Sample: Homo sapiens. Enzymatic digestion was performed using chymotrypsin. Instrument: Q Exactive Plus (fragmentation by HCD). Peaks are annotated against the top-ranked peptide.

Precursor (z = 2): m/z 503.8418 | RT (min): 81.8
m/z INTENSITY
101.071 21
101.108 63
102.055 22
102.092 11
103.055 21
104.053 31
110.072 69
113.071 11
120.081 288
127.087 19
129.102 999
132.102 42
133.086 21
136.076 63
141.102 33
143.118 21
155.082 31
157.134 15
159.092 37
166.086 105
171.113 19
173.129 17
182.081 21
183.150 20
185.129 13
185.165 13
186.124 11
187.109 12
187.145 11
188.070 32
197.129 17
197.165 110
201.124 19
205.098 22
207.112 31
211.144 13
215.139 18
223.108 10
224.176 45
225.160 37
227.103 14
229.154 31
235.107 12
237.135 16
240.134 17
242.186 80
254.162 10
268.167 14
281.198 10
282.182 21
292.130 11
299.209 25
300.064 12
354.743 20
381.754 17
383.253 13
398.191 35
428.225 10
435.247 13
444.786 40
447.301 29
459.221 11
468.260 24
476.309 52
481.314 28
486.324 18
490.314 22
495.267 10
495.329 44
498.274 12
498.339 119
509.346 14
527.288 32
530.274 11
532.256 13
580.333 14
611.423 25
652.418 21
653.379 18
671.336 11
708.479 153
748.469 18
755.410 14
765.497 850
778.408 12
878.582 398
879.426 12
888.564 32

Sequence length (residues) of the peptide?
The peptide is 9 residues long.

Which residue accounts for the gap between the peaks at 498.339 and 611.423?
The step is 113.084; leucine or isoleucine (L/I) has residue mass 113.084 and matches it.

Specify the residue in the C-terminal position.
Leucine or isoleucine, L/I.

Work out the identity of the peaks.
132.102: y1 +L, 498.339: y4 +PRL, 611.423: y5 +L, 708.479: y6 +P, 354.743: y6 2+, 765.497: y7 +G, 383.253: y7 2+, 878.582: y8 +L, 242.186: b2 +KL, 299.209: b3 +G, 509.346: b5 +PL, 381.754: b7 2+ +PR, 481.314: y4-NH3, 748.469: y7-NH3, 224.176: b2-H2O, 225.160: b2-NH3, 281.198: b3-H2O, 282.182: b3-NH3, 101.108: a1, 495.329: p-NH3 2+, 127.087: int GP-CO, 143.118: int LG-CO, 155.082: int GP, 171.113: int LG, 183.150: int PL-CO, 211.144: int PL, 254.162: int PR, 268.167: int LGP

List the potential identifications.
- KLGPLPRLL 95%
- KLGPLPRIL 5%
I/L variants: identical fragment masses.

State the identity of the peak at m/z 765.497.
The peak at m/z 765.497 is the ion y7, which here means the last 7 residues (GPLPRLL), charge 1+.